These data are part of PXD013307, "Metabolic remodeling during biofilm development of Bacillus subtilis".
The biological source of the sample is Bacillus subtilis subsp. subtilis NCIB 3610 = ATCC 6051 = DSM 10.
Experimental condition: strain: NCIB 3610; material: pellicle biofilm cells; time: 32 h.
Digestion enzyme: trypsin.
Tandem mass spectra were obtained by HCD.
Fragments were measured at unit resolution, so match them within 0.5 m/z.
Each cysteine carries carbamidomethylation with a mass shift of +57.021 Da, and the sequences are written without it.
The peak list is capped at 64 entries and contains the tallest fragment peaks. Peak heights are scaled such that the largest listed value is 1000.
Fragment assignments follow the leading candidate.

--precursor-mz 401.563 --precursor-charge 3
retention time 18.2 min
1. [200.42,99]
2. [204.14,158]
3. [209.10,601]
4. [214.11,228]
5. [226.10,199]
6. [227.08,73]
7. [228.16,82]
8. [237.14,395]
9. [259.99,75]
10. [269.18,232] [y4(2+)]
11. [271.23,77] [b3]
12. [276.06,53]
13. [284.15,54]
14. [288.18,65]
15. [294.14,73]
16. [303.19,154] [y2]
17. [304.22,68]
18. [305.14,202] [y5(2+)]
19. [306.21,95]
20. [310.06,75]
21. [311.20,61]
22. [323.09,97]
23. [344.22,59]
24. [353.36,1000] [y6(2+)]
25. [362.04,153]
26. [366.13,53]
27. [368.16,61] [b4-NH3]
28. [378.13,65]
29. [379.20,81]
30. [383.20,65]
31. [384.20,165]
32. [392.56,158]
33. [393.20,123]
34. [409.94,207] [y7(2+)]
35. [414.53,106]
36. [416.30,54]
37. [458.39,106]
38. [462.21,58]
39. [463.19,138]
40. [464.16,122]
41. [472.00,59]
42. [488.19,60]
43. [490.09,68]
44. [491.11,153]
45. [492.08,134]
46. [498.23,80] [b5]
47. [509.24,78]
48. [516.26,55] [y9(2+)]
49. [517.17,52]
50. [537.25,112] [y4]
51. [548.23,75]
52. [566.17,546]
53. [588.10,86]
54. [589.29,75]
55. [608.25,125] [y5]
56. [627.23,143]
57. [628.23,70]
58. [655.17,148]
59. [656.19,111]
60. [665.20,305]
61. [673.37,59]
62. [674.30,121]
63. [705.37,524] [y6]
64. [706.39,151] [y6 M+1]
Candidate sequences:
  GNVNIPAHPKR, probability 99%
Modified residues: none; Theoretical neutral mass: 1201.6680 Da; Cleavages seen: 7 of 10; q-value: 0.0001; Protein's organism: Bacillus subtilis; Precursor neutral mass: 1201.667 Da